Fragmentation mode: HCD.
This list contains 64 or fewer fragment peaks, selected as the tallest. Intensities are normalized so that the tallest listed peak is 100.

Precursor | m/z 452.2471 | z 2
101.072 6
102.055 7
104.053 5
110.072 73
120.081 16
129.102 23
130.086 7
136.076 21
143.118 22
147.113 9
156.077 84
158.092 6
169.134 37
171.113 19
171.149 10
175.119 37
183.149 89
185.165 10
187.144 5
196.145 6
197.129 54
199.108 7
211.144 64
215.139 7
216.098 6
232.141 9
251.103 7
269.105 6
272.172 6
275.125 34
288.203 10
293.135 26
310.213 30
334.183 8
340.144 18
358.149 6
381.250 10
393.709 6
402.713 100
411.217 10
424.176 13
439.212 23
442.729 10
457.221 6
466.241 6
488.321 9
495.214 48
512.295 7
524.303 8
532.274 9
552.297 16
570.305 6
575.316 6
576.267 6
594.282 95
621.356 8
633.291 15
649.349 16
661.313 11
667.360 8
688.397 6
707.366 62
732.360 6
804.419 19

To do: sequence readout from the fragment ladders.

A neutral mass of 902.480 Da follows from the precursor at m/z 452.2471 with charge 2+.

From the C-terminus, the y series, with water plus one proton (19.018) as its origin:
y1 156.077: +137.059 = H
y2 293.135: +137.058 = H
y3 424.176: +131.041 = M
y4 495.214: +71.038 = A
y5 594.282: +99.068 = V
y6 707.366: +113.084 = L/I
y7 804.419: +97.053 = P
From the last y ion to the intact peptide (MH+): 99.07 = V

From a start of one proton (1.007), the b ions read from the N-terminal end:
b2 197.129: +196.122 = possibly P + V (order not shown)
b3 310.213: +113.084 = L/I

The peptide VPLVAMHH is the match, with a theoretical mass of 902.480 Da. Note that the steps do not separate L from I.

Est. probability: 0.99
Ion assignments: 104.053 is M immonium; 110.072 is H immonium; 143.118 is int VA-CO; 156.077 is y(1); 169.134 is a(2); 171.113 is int VA; 183.149 is int PL-CO; 197.129 is b(2); 211.144 is int PL; 269.105 is int MH; 275.125 is y(2)-H2O; 293.135 is y(2); 310.213 is b(3); 340.144 is int AMH; 381.250 is int PLVA; 402.713 is y(7)^2; 424.176 is y(3); 439.212 is int VAMH; 495.214 is y(4); 594.282 is y(5); 649.349 is int PLVAMH; 707.366 is y(6); 804.419 is y(7)